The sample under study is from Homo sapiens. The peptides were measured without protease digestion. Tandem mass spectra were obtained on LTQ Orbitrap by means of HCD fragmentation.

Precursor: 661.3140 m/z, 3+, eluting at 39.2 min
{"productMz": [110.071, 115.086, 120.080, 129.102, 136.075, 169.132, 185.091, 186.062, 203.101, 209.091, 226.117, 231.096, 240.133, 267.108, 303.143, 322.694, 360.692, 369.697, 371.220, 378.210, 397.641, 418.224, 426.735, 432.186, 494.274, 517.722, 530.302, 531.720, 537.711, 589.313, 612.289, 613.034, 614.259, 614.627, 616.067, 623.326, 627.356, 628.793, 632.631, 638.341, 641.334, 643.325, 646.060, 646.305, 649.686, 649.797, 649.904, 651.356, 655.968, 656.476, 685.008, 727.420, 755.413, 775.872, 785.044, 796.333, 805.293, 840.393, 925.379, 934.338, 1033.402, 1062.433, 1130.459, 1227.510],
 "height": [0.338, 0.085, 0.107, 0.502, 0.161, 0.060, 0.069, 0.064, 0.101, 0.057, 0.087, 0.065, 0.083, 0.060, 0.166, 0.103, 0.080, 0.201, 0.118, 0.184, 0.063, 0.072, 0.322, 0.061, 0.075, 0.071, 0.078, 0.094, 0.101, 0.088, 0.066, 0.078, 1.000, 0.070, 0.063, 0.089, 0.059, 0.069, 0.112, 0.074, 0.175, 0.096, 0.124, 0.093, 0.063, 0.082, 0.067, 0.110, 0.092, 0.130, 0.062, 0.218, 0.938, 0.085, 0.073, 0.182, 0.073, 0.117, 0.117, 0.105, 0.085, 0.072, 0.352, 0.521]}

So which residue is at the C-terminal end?
Residue: phenylalanine (F).

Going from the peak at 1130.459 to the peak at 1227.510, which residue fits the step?
The residue mass of proline (P) is 97.053, which matches the gap of 97.051.

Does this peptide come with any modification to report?
No, there is none to report.

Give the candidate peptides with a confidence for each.
SRAKSPQPPVEEEDEHF, confident, 99%

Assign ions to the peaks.
| m/z | ion |
|---|---|
| 110.071 | imm H |
| 120.080 | imm F |
| 185.091 | SP internal |
| 226.117 | PQ internal |
| 267.108 | EH internal |
| 303.143 | y2 |
| 369.697 | b7-17^2 |
| 378.210 | b7^2 |
| 418.224 | b8-17^2 |
| 426.735 | b8^2 |
| 432.186 | y3 |
| 530.302 | b5 |
| 589.313 | b11^2 |
| 614.259 | y10^2 |
| 627.356 | b6 |
| 727.420 | a7 |
| 755.413 | b7 |
| 775.872 | b14^2 |
| 805.293 | y6 |
| 840.393 | b15^2 |
| 934.338 | y7 |
| 1033.402 | y8 |
| 1130.459 | y9 |
| 1227.510 | y10 |